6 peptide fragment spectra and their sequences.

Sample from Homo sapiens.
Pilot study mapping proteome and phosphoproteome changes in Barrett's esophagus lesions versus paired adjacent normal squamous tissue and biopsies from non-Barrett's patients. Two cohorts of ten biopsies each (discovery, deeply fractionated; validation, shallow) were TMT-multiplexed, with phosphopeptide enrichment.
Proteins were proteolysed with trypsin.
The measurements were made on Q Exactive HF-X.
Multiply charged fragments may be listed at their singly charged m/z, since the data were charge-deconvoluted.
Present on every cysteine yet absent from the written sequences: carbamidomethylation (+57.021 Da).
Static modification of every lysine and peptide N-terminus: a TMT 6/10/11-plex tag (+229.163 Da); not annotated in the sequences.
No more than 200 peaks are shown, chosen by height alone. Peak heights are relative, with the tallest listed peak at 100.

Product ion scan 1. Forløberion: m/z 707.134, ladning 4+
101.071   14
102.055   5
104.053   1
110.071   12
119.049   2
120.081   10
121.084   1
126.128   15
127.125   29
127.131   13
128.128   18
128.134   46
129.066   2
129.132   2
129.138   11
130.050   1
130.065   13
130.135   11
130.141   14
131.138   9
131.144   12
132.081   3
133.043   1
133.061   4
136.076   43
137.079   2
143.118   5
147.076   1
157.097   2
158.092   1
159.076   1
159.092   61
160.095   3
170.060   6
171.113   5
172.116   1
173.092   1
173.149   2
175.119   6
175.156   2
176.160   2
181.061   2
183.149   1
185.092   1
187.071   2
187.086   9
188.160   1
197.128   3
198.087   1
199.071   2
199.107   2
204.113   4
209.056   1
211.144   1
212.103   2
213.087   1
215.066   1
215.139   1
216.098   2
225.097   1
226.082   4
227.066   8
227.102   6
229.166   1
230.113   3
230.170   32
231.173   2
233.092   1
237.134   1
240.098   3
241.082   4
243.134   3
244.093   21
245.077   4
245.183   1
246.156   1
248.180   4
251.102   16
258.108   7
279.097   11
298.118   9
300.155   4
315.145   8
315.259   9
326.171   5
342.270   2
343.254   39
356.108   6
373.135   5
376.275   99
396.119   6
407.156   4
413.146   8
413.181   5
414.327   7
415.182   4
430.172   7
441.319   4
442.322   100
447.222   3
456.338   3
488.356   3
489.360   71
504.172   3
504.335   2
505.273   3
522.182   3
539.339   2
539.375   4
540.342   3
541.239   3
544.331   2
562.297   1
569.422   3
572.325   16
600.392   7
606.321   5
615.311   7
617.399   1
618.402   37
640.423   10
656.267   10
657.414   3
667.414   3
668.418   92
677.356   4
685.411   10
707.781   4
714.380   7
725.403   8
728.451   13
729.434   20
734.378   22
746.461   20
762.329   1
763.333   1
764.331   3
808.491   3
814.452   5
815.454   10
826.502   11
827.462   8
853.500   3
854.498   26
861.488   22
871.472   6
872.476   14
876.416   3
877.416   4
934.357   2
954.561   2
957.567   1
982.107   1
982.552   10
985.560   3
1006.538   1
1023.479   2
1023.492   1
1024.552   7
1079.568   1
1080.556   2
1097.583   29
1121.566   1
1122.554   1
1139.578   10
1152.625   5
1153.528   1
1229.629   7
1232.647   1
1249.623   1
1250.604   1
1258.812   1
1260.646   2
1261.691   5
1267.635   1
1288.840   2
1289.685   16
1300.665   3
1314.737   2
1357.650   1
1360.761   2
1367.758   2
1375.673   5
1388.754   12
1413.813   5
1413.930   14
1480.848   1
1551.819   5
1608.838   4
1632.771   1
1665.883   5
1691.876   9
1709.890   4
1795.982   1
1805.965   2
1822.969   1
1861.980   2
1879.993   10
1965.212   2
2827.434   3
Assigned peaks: y1 (175.119) | y4 (505.273) | y5 (606.321) | y6 (677.356) | y7 (734.378) | b2 (447.222) | b4 (615.311) | b5 (714.380) | b6 (827.462) | b9 (1152.625) | b10 (1289.685) | b11 (1388.754) | b12 (1551.819) | b13 (1608.838) | b14 (1709.890) | b15 (1822.969) | b16 (1879.993) | y1-NH3 (158.092) | b14-H2O (1691.876) | b16-H2O (1861.980) | a10 (1261.691) | a11 (1360.761) | immonium Q (101.071) | immonium H (110.071) | immonium C(cam) (133.043) | immonium Y (136.076) | intact tag (230.170) | tag reporter (126.128) | tag reporter (127.125) | tag reporter (127.131) | tag reporter (128.128) | tag reporter (128.134) | tag reporter (129.132) | tag reporter (129.138) | tag reporter (130.135) | tag reporter (130.141) | tag reporter (131.138) | tag reporter (131.144) | immonium Y 13C (137.079) | intact tag 13C (231.173)
Peptide call: GCPAVLPIDHVYGTLGIVGATTTQR
Match confidence: 0.99
PTMs: only the fixed ones
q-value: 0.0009
Stretches of unproven order: G1-C2, P3-A4, P7-D9, I17-V18, T22-Q24

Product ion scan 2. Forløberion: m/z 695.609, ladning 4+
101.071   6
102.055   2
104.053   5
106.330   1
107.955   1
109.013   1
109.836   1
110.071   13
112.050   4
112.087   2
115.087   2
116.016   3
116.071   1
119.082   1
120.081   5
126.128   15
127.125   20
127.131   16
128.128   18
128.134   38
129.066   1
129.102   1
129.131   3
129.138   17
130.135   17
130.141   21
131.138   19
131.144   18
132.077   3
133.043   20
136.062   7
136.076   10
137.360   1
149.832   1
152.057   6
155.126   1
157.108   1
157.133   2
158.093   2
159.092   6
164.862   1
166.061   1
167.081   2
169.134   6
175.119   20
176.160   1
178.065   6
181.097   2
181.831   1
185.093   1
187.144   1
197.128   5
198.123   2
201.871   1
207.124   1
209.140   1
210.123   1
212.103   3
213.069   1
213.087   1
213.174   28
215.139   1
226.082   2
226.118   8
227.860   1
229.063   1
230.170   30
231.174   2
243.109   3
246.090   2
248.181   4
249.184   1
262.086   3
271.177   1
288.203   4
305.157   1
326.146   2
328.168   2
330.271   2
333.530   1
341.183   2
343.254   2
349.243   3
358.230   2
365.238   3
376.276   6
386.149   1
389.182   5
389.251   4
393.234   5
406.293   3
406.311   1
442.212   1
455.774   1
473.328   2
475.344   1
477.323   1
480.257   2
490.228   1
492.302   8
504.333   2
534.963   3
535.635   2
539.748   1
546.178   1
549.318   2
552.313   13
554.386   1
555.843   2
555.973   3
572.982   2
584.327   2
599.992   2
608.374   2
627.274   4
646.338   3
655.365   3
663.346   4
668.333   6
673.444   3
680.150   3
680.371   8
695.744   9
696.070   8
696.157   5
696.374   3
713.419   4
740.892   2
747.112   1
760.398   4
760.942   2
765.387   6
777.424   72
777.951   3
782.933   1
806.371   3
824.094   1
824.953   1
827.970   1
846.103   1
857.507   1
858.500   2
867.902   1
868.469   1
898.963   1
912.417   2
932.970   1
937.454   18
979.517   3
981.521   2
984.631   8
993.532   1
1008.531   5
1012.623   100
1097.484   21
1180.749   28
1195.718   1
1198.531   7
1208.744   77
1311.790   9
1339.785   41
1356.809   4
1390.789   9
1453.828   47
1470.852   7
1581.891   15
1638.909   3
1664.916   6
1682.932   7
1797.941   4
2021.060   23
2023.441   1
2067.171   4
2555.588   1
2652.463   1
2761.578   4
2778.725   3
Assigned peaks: y1 (175.119) | y2 (288.203) | y3 (389.251) | y4 (552.313) | y5 (680.371) | y6 (777.424) | y7 (937.454) | y8 (1097.484) | y9 (1198.531) | b1 (393.234) | b2 (492.302) | b3 (655.365) | b4 (1012.623) | b6 (1208.744) | b7 (1339.785) | b8 (1453.828) | b9 (1581.891) | b10 (1682.932) | y1-H2O (157.108) | y1-NH3 (158.093) | y2-NH3 (271.177) | y5-NH3 (663.346) | y6-NH3 (760.398) | b9-NH3(2+) (782.933) | b10-H2O (1664.916) | a1 (365.238) | a4 (984.631) | a6 (1180.749) | a7 (1311.790) | int(PV-CO) (169.134) | int(TI-CO) (187.144) | int(PV) (197.128) | int(PQ-CO) (198.123) | int(TI) (215.139) | int(PQ) (226.118) | int(NQ) (243.109) | int(MN) (246.090) | int(TC) (262.086) | int(PVM) (328.168) | int(CPQ) (386.149) | int(PQY) (389.182) | int(PVMN) (442.212) | int(PQYT) (490.228) | int(CCPQ) (546.178) | int(KPV) (554.386) | immonium Q (101.071) | immonium M (104.053) | immonium R-NH3 (112.087) | immonium C(cam) (133.043) | immonium Y (136.076) | intact tag (230.170) | tag reporter (126.128) | tag reporter (127.125) | tag reporter (127.131) | tag reporter (128.128) | tag reporter (128.134) | tag reporter (129.131) | tag reporter (129.138) | tag reporter (130.135) | tag reporter (130.141) | tag reporter (131.138) | tag reporter (131.144) | intact tag 13C (231.174)
Peptide call: YVYKPVMNQTCCPQYTIR
Match confidence: 0.99
PTMs: only the fixed ones
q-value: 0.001
Stretches of unproven order: P5-V6

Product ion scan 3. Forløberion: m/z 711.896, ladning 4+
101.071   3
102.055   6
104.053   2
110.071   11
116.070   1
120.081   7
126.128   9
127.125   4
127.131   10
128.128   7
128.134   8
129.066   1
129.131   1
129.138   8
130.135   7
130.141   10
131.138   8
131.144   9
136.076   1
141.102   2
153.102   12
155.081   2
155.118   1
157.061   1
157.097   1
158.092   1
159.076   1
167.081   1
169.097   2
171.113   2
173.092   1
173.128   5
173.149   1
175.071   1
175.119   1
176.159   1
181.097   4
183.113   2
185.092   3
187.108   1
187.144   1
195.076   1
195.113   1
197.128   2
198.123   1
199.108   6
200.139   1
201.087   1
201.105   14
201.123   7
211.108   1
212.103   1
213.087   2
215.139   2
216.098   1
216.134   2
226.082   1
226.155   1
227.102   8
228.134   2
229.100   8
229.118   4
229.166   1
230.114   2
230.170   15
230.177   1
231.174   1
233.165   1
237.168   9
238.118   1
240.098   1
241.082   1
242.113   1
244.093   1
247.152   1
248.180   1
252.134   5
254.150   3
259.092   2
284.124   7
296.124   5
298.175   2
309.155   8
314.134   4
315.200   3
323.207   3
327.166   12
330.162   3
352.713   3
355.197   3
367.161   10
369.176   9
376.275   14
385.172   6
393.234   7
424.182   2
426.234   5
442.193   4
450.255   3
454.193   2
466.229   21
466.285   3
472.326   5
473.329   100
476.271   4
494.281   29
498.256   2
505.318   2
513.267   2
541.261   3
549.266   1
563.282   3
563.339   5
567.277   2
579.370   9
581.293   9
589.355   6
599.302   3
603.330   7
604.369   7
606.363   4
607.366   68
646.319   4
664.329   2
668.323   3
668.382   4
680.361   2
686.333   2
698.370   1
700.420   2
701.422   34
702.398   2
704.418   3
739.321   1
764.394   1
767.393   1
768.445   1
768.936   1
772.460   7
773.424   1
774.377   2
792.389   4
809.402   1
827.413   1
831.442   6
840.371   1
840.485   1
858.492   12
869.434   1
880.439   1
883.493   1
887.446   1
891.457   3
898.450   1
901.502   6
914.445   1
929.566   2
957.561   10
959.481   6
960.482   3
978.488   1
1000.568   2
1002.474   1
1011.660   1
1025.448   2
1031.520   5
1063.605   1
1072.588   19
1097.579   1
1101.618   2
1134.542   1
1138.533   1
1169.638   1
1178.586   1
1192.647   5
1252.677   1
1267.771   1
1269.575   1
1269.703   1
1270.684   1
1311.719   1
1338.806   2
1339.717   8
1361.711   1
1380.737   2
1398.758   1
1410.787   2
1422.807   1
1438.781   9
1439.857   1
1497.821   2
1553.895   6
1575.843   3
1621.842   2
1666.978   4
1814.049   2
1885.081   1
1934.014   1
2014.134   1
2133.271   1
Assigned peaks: y1 (376.275) | y2 (505.318) | y3 (668.382) | y6 (1267.771) | y7 (1338.806) | y8 (1439.857) | y9 (1553.895) | y10 (1666.978) | y11 (1814.049) | y12 (1885.081) | y13 (2014.134) | b4 (603.330) | b5 (702.398) | b6 (831.442) | b8 (1031.520) | b9 (1178.586) | y9-H2O(2+) (768.445) | y9-NH3(2+) (768.936) | y16-H2O(2+) (1169.638) | immonium E (102.055) | immonium F (120.081) | immonium Y (136.076) | intact tag (230.170) | tag reporter (126.128) | tag reporter (127.125) | tag reporter (127.131) | tag reporter (128.128) | tag reporter (128.134) | tag reporter (129.131) | tag reporter (129.138) | tag reporter (130.135) | tag reporter (130.141) | tag reporter (131.138) | tag reporter (131.144) | intact tag 13C (231.174)
Peptide call: TASNVEEAFINTAKEIYEK
Match confidence: 0.90
PTMs: only the fixed ones
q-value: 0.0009
Stretches of unproven order: T1-N4, K14-I16

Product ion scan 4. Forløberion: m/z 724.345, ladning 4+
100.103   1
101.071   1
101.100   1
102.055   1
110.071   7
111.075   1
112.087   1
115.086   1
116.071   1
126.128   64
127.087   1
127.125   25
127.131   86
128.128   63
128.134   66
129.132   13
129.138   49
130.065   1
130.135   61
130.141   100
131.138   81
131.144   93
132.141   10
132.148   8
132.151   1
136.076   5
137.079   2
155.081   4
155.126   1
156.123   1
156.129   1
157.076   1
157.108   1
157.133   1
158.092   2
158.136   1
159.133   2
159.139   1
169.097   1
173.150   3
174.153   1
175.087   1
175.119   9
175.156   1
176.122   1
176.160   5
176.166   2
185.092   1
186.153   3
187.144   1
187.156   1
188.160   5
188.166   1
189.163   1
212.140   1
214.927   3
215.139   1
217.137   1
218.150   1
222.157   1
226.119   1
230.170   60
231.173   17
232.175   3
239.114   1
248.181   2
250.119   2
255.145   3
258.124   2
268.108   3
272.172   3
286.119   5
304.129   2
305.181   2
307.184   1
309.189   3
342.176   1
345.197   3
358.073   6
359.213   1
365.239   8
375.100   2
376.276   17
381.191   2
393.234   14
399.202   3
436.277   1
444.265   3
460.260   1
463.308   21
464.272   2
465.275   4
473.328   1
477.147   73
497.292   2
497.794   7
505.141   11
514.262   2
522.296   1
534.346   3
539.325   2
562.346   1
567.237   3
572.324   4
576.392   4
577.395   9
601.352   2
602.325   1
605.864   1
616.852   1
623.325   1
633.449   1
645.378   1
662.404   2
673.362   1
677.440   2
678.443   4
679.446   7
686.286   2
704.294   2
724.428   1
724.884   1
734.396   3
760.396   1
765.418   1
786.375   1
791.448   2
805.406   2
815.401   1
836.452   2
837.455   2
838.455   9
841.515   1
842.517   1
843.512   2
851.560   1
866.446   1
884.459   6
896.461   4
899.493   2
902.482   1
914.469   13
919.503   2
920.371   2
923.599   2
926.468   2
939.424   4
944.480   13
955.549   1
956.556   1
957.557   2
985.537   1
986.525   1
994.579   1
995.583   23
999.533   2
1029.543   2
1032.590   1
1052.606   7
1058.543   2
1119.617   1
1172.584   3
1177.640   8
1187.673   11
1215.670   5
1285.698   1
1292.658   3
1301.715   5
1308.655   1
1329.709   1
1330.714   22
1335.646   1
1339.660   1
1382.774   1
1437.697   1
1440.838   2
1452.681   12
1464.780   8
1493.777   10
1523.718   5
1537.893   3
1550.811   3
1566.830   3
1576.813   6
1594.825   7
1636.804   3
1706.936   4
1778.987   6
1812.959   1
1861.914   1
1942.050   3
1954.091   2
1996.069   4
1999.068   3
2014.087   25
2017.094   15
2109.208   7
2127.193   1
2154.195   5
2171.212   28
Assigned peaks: y1 (175.119) | y4 (567.237) | y5 (704.294) | y7 (920.371) | b1 (359.213) | b2 (460.260) | b3 (623.325) | b7 (939.424) | b11 (1452.681) | b12 (1523.718) | b13 (1636.804) | b16 (1861.914) | y1-H2O (157.108) | y1-NH3 (158.092) | y5-H2O (686.286) | immonium E (102.055) | immonium H (110.071) | immonium R-NH3 (112.087) | immonium Y (136.076) | intact tag (230.170) | tag reporter (126.128) | tag reporter (127.125) | tag reporter (127.131) | tag reporter (128.128) | tag reporter (128.134) | tag reporter (129.132) | tag reporter (129.138) | tag reporter (130.135) | tag reporter (130.141) | tag reporter (131.138) | tag reporter (131.144) | immonium H 13C (111.075) | tag reporter 13C (132.141) | tag reporter 13C (132.148) | y1 13C (176.122) | intact tag 13C (231.173) | intact tag 13C2 (232.175)
Peptide call: ETYGGSDLREDAIAPGISEHTCMR
Match confidence: 0.90
PTMs: only the fixed ones
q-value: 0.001
Stretches of unproven order: G4-D7, L8-D11, A14-G16, S18-E19, T21-M23

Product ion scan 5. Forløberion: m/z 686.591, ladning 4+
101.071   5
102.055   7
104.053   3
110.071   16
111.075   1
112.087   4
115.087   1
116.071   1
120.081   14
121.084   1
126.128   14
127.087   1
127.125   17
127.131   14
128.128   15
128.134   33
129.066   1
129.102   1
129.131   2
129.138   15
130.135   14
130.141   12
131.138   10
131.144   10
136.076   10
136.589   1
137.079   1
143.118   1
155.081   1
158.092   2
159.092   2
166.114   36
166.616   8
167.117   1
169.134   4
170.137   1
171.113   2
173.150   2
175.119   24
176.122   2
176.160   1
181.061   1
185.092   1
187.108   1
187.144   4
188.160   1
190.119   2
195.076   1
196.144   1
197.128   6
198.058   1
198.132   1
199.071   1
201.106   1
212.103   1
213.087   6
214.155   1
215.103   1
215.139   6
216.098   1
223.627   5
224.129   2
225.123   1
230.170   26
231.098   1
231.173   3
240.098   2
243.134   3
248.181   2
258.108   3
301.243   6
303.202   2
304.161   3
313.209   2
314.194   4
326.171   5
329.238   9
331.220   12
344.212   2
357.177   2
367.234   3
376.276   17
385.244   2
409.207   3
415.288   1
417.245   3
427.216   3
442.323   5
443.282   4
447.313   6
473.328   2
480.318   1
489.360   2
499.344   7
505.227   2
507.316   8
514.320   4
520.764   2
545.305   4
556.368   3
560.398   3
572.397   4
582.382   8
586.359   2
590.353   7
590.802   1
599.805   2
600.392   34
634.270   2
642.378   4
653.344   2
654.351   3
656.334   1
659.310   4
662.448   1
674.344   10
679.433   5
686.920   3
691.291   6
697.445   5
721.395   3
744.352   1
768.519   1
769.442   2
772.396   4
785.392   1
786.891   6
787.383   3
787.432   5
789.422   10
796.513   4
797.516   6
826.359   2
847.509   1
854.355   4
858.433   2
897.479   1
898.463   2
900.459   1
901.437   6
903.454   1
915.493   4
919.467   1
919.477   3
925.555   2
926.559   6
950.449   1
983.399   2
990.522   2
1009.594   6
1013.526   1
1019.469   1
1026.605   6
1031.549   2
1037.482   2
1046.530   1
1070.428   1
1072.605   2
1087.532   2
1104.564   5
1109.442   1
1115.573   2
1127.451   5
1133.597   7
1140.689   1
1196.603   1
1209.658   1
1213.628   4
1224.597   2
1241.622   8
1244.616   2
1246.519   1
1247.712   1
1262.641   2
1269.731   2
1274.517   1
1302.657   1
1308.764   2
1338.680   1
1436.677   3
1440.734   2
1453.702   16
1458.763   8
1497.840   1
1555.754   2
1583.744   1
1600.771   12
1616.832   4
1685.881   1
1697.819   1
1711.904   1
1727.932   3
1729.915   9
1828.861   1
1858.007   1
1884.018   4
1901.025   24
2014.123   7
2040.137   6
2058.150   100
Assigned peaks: y1 (175.119) | y2 (304.161) | y3 (417.245) | y4 (545.305) | y5 (674.344) | y6 (787.432) | y7 (915.493) | y8 (1046.530) | b1 (344.212) | b2 (443.282) | b3 (514.320) | b4 (642.378) | b6 (919.477) | b7 (990.522) | b8 (1104.564) | b9 (1241.622) | b10 (1338.680) | b11 (1453.702) | b12 (1600.771) | b13 (1697.819) | b14 (1828.861) | y1-NH3 (158.092) | y5-H2O (656.334) | y7-H2O (897.479) | y7-NH3 (898.463) | b8-NH3 (1087.532) | b9-NH3 (1224.597) | b11-NH3 (1436.677) | b12-NH3 (1583.744) | a2 (415.288) | a9 (1213.628) | immonium Q (101.071) | immonium E (102.055) | immonium M (104.053) | immonium H (110.071) | immonium R-NH3 (112.087) | immonium F (120.081) | immonium Y (136.076) | intact tag (230.170) | tag reporter (126.128) | tag reporter (127.125) | tag reporter (127.131) | tag reporter (128.128) | tag reporter (128.134) | tag reporter (129.131) | tag reporter (129.138) | tag reporter (130.135) | tag reporter (130.141) | tag reporter (131.138) | tag reporter (131.144) | immonium H 13C (111.075) | immonium F 13C (121.084) | immonium Y 13C (137.079) | y1 13C (176.122) | intact tag 13C (231.173)
Peptide call: NVAQYNANHPDFPMQIEQLER
Match confidence: 0.99
PTMs: only the fixed ones
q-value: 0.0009
Stretches of unproven order: Y5-N6

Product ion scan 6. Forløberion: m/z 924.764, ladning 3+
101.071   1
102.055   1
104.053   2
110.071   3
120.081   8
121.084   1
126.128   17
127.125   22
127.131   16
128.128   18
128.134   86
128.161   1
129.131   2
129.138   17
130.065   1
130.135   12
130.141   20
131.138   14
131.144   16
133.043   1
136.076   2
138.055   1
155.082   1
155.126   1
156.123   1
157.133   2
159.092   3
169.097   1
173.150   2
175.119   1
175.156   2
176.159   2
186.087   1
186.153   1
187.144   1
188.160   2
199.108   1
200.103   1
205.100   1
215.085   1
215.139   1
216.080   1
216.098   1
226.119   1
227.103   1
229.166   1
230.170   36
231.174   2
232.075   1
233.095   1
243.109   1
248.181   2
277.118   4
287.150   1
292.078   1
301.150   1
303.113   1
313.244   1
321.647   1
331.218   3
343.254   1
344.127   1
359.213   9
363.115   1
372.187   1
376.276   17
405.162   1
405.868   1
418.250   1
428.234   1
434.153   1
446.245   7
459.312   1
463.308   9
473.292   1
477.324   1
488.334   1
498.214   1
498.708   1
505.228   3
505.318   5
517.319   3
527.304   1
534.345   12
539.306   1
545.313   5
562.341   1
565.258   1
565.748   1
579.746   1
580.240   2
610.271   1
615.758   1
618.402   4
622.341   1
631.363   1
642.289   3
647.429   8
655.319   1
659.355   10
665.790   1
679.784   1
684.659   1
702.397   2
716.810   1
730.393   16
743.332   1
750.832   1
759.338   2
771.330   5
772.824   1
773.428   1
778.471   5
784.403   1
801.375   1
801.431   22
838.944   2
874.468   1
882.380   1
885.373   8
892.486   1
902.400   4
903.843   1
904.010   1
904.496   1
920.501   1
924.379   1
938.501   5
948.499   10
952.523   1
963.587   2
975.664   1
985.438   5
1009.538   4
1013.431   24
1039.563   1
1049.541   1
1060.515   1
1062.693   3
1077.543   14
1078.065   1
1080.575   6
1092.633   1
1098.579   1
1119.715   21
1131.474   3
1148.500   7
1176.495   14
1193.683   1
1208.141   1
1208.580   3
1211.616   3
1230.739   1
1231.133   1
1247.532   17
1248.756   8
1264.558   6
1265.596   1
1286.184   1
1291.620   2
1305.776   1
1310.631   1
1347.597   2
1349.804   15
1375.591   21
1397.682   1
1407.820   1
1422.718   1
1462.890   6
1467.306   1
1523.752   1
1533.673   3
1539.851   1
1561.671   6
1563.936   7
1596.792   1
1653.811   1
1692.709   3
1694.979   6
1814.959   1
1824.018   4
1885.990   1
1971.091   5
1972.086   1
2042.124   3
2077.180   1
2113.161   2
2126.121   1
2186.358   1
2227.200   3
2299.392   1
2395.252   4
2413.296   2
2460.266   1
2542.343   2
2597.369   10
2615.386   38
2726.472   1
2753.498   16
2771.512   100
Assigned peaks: y1 (376.276) | y2 (463.308) | y3 (534.345) | y4 (647.429) | y5 (778.471) | y6 (938.501) | y7 (1009.538) | y8 (1080.575) | y9 (1211.616) | y12 (1596.792) | b2 (505.228) | b3 (642.289) | b3(2+) (321.647) | b4 (771.330) | b5 (885.373) | b6 (1013.431) | b7 (1176.495) | b8 (1247.532) | b9 (1375.591) | b10 (1561.671) | b11 (1692.709) | b12(2+) (882.380) | y3-NH3 (517.319) | b6-H2O(2+) (498.214) | b6-NH3(2+) (498.708) | b7-H2O(2+) (579.746) | b7-NH3(2+) (580.240) | b8-NH3(2+) (615.758) | b9-NH3(2+) (679.784) | b10-NH3(2+) (772.824) | a4 (743.332) | a6 (985.438) | a7 (1148.500) | a9 (1347.597) | a10 (1533.673) | int(AAC) (303.113) | int(ACM) (363.115) | int(CML) (405.162) | int(MAAC) (434.153) | immonium Q (101.071) | immonium E (102.055) | immonium M (104.053) | immonium H (110.071) | immonium C(cam) (133.043) | immonium Y (136.076) | immonium W (159.092) | intact tag (230.170) | tag reporter (126.128) | tag reporter (127.125) | tag reporter (127.131) | tag reporter (128.128) | tag reporter (128.134) | tag reporter (129.131) | tag reporter (129.138) | tag reporter (130.135) | tag reporter (130.141) | tag reporter (131.138) | tag reporter (131.144) | intact tag 13C (231.174)
Peptide call: CDHENQYAQWMAACMLASK
Match confidence: 0.99
PTMs: only the fixed ones
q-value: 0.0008
Stretches of unproven order: C1-D2